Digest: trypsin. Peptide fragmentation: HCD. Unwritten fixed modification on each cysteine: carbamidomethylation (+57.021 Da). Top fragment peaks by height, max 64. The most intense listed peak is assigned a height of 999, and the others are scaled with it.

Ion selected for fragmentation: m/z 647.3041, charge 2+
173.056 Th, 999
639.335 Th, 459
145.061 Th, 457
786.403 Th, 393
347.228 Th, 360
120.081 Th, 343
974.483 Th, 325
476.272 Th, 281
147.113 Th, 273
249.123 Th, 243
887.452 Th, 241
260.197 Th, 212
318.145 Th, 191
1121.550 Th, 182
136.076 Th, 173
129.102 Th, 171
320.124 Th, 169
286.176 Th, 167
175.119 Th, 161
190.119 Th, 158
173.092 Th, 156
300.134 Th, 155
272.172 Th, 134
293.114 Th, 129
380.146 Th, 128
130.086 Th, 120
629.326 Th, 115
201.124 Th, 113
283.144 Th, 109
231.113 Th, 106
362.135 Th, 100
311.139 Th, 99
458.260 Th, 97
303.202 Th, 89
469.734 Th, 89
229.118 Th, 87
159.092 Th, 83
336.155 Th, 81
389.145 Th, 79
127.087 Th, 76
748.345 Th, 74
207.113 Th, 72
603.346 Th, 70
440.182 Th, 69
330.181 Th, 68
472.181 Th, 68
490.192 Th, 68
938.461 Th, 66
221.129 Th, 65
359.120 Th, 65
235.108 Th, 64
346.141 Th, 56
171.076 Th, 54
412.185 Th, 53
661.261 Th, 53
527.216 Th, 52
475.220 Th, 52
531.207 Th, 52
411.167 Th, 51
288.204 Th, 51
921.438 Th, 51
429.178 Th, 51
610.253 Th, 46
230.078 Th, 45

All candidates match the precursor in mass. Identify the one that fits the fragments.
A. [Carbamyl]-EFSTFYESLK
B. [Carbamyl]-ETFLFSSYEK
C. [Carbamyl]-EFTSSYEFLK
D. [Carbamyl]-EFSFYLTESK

Answer: A ([Carbamyl]-EFSTFYESLK). Matched b and y fragment ions: 11 for A, 3 for B, 7 for C and 6 for D.

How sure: very high
Marked peaks: immonium F 120.081, y1-18 129.102, y1-17 130.086, immonium Y 136.076, a1 145.061, y1 147.113, b1 173.056, internal-SL 201.124, internal-FS-28 207.113, internal-TF-28 221.129, internal-TF-18 231.113, internal-FS 235.108, internal-TF 249.123, y2 260.197, internal-FY-28 283.144, internal-YE 293.114, internal-FY 311.139, internal-FST-18 318.145, b2 320.124, internal-FST 336.155, y3 347.228, internal-YES-18 362.135, internal-YES 380.146, b3-18 389.145, internal-TFY 412.185, internal-FYE 440.182, y4-18 458.260, y4 476.272, b4-18 490.192, internal-FYES 527.216, y5 639.335, y6 786.403, y7 887.452, y8 974.483, y9 1121.550